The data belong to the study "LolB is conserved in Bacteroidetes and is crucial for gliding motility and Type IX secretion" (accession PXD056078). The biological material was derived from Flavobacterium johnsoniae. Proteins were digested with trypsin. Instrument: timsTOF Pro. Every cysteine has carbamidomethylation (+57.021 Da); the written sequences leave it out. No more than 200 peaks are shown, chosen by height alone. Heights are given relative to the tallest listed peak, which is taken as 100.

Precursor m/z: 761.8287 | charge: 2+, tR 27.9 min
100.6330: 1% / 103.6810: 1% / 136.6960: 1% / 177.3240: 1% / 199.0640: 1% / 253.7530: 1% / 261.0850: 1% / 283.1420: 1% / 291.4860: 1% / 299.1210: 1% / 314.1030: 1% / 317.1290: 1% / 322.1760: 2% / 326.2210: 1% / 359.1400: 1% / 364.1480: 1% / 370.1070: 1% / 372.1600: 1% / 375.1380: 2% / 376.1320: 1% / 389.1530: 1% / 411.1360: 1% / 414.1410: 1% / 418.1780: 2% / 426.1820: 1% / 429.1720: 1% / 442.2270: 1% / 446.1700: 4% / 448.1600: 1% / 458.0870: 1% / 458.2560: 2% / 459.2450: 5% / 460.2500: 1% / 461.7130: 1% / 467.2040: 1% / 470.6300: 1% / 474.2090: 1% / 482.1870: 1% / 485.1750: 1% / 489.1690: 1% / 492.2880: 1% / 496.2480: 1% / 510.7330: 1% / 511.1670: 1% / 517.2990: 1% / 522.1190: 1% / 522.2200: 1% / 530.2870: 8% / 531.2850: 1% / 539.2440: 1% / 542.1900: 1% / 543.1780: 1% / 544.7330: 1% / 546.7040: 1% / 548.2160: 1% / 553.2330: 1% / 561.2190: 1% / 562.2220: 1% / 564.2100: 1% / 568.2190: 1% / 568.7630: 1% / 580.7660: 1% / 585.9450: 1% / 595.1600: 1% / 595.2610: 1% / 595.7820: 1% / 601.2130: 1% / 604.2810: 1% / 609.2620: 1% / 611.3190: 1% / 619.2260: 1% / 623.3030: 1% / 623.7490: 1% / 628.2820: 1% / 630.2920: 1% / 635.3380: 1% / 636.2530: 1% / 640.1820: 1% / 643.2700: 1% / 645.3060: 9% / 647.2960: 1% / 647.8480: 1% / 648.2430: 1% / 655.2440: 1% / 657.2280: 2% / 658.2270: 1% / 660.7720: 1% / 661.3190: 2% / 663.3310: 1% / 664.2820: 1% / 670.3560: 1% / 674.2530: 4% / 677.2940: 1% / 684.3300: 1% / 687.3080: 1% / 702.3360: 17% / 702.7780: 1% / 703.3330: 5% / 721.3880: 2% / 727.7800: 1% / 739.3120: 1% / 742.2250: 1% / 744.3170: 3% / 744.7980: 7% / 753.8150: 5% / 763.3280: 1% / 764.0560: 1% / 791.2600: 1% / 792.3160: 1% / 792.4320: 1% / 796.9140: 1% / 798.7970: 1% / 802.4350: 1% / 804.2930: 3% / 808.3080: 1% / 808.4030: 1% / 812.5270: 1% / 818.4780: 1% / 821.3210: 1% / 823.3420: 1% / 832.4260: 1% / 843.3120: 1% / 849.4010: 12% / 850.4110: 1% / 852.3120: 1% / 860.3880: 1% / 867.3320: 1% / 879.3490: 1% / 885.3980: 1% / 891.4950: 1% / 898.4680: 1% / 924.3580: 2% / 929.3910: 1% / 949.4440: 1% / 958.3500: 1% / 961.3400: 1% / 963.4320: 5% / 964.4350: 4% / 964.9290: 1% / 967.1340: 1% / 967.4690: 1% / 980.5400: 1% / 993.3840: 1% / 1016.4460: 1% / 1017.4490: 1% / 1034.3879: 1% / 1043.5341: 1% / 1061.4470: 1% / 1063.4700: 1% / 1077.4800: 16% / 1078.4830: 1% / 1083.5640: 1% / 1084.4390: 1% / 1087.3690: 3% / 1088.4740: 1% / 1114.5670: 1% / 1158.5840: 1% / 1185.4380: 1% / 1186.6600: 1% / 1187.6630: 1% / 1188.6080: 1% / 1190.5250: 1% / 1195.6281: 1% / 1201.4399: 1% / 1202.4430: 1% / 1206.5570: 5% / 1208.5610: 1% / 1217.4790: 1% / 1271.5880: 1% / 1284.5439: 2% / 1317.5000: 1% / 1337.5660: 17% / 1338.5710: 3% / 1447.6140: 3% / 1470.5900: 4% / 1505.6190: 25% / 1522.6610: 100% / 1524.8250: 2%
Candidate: GQMENNFGDAHFR
Confidence in the match: confident
Molecular formula: C64H91N21O21S
Calculated mass: 1521.6419 Da
Precursor error: +0.6 ppm
Share of listed intensity explained: 33%
Bond coverage: 9 of 12
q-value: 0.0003
Source protein: Porin (SAMN05444388_101124, A0A1M5FVJ1)
Organism: Flavobacterium johnsoniae
Precursor neutral mass: 1521.643 Da
Peak labels: 299.1210 [b3-H2O+]; 317.1290 [b3+]; 442.2270 [y3-NH3+]; 446.1700 [b4+]; 459.2450 [y3+]; 460.2500 [y3+ isotope]; 530.2870 [y4+]; 539.2440 [y9++]; 543.1780 [b5-NH3+]; 595.2610 [y10-NH3++]; 628.2820 [y5-NH3+]; 645.3060 [y5+]; 657.2280 [b6-NH3+]; 658.2270 [b6-NH3+ isotope]; 660.7720 [y11-NH3++]; 674.2530 [b6+]; 684.3300 [y6-H2O+]; 702.3360 [y6+]; 703.3330 [y6+ isotope]; 804.2930 [b7-NH3+]; 821.3210 [b7+]; 849.4010 [y7+]; 850.4110 [y7+ isotope]; 963.4320 [y8+]; 964.4350 [y8+ isotope]; 993.3840 [b9+]; 1077.4800 [y9+]; 1078.4830 [y9+ isotope]; 1337.5660 [y11+]; 1338.5710 [y11+ isotope]; 1447.6140 [y12-H2O+]